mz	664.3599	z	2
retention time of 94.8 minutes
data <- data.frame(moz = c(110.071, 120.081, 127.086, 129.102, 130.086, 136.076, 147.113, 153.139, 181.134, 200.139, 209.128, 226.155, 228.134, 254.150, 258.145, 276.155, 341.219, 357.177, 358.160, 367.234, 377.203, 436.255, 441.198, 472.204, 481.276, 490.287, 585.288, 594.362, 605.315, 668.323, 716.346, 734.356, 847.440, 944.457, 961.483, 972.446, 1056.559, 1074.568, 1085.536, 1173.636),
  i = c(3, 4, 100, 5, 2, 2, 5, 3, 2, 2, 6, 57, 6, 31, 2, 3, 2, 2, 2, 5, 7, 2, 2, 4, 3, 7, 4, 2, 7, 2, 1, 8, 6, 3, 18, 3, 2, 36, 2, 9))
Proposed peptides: {"[Carbamidomethyl]-PVINIEDLTEK": "favoured"}
Observed mass: 1326.705 Da
Annotated peaks:
m/z 127.09: a(1)
m/z 129.10: y(1)-H2O
m/z 130.09: y(1)-NH3
m/z 147.11: y(1)
m/z 200.14: int IN-CO
m/z 226.16: a(2)
m/z 228.13: int IN
m/z 254.15: b(2)
m/z 258.15: y(2)-H2O
m/z 276.16: y(2)
m/z 341.22: int INI
m/z 357.18: int NIE
m/z 358.16: int IED
m/z 367.23: b(3)
m/z 377.20: y(3)
m/z 472.20: int NIED
m/z 481.28: b(4)
m/z 490.29: y(4)
m/z 594.36: b(5)
m/z 605.32: y(5)
m/z 716.35: y(6)-H2O
m/z 734.36: y(6)
m/z 847.44: y(7)
m/z 944.46: y(8)-NH3
m/z 961.48: y(8)
m/z 1056.56: y(9)-H2O
m/z 1074.57: y(9)
m/z 1173.64: y(10)

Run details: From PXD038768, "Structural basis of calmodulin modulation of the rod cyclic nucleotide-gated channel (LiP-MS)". The sample was taken from Bos taurus. Conditions of this sample: material: rod outer segment membranes. The protease used was trypsin. The peptide ions were fragmented by HCD; the mass spectrometer was Orbitrap Exploris 480.